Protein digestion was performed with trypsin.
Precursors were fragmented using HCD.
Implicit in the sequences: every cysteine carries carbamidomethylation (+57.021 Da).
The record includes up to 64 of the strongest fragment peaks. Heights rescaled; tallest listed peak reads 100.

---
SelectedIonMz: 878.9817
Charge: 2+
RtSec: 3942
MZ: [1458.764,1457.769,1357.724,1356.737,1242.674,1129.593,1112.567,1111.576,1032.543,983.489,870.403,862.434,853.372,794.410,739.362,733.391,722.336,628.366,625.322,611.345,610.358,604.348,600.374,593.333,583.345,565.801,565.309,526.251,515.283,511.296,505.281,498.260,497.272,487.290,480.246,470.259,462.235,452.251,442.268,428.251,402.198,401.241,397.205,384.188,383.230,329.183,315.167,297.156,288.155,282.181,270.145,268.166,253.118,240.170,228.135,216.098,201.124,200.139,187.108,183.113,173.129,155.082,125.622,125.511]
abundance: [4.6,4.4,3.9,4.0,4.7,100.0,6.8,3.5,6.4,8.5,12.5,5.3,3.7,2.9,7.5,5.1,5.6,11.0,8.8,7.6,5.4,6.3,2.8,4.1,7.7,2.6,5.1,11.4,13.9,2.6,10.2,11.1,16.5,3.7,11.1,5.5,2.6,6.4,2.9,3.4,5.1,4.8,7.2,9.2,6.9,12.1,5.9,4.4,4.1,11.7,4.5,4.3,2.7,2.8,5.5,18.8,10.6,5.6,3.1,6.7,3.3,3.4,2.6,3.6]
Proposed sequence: LSVTNIPGIEEVNMIK
Est. probability: 0.99
Modified residues: none
Calculated mass: 1755.9441 Da
Explained intensity: 75%
Neutral mass: 1755.949 Da
Peaks accounted for:
- 505.281: y4
- 604.348: y5
- 733.391: y6
- 862.434: y7
- 1032.543: y9
- 1129.593: y10
- 1242.674: y11
- 1457.769: y13
- 201.124: b2
- 401.241: b4
- 515.283: b5
- 628.366: b6
- 1111.576: y10-H2O
- 1112.567: y10-NH3
- 183.113: b2-H2O
- 282.181: b3-H2O
- 383.230: b4-H2O
- 497.272: b5-H2O
- 498.260: b5-NH3
- 610.358: b6-H2O
- 611.345: b6-NH3
- 173.129: a2
- 487.290: a5
- 600.374: a6
- 155.082: internal PG
- 187.108: internal SV
- 200.139: internal NI-CO
- 216.098: internal TN
- 228.135: internal NI
- 268.166: internal IPG
- 270.145: internal SVT-H2O
- 288.155: internal SVT
- 297.156: internal VTN-H2O
- 315.167: internal VTN
- 329.183: internal TNI
- 402.198: internal SVTN
- 428.251: internal VTNI
- 526.251: internal PGIEE
- 625.322: internal PGIEEV
- 1458.764: y13 iso1